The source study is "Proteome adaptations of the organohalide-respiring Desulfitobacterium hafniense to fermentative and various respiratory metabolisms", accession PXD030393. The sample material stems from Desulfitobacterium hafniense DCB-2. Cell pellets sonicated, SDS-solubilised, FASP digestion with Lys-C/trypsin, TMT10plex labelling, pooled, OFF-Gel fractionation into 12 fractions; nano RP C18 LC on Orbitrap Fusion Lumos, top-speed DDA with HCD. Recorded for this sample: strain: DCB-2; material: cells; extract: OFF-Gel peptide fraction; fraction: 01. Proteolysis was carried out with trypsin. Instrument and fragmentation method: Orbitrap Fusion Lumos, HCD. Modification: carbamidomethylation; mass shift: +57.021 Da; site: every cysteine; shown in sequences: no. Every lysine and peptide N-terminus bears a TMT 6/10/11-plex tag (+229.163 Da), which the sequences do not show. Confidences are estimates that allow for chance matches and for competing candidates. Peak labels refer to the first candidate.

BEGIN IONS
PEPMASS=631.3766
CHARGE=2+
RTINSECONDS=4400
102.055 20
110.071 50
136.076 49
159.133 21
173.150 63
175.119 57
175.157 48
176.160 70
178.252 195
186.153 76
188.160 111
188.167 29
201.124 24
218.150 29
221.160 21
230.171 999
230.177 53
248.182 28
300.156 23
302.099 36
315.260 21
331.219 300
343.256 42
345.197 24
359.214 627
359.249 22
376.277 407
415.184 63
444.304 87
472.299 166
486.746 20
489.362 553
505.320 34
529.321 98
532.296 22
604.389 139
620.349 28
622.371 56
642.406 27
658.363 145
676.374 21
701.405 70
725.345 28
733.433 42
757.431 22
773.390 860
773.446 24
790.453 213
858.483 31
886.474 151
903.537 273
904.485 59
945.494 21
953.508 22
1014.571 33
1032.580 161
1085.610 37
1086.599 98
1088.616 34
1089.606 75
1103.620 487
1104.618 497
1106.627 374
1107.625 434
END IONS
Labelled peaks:
230.171 whole tag
773.390 b5
359.214 b1
489.362 y2
376.277 y1
331.219 a1
903.537 y6
790.453 y5
472.299 b2
886.474 b6
658.363 b4
604.389 y3
529.321 b3
444.304 a2
415.184 int LGED
622.371 precursor-H2O++
733.433 y4
302.099 int GED
858.483 a6
300.156 int LGE
359.249 y1-NH3
102.055 imm. E
What it could be:
* ELGEDIK (confidence 99%)
Formula: C50[13C]8H98N10[15N]2O18
Theoretical neutral mass: 1260.7331 Da
Mass error: +4.4 ppm
Bonds covered: 6 of 6
Residues the ladder does not order: none